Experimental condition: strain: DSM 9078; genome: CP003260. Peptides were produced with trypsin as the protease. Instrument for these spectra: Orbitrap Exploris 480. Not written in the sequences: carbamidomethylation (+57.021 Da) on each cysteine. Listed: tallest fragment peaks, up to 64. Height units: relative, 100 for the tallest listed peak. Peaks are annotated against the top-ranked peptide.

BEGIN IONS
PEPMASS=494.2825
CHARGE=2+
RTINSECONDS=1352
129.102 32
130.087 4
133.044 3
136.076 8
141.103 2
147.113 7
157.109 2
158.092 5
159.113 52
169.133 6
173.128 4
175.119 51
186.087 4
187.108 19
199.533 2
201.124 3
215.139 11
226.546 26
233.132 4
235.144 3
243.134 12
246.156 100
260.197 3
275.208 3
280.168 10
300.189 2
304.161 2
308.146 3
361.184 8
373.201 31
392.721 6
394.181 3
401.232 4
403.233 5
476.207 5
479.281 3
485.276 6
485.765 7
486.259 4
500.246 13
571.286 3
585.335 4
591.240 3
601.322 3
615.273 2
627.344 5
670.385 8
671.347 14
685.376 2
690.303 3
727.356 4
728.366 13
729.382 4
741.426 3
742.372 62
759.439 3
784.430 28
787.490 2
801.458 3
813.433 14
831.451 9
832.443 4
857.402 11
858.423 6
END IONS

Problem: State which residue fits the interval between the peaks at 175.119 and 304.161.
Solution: The two peaks differ by 129.042; this matches glutamate (E), residue mass 129.043.

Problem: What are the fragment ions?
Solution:
| m/z | ion |
|---|---|
| 157.109 | y1-H2O |
| 158.092 | y1-NH3 |
| 159.113 | a2 |
| 175.119 | y1 |
| 187.108 | b2 |
| 280.168 | y4^2+ |
| 300.189 | b3 |
| 304.161 | y2 |
| 392.721 | y6-NH3^2+ |
| 401.232 | y6^2+ |
| 403.233 | y3 |
| 485.276 | p-H2O^2+ |
| 485.765 | p-NH3^2+ |
| 585.335 | b5 |
| 671.347 | y5-NH3 |
| 784.430 | y6-NH3 |
| 801.458 | y6 |

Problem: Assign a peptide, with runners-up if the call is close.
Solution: SVLERVER - very high, 99%

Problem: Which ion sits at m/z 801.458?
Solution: mz=801.458; ion=y6; description=the last 6 residues (LERVER), charge 1+

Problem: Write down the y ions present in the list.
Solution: y1, y2, y3, y4 and y6.

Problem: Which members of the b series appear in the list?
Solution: b2, b3 and b5.

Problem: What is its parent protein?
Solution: Guanylate kinase (gmk, H9UER8), residues 35 to 42.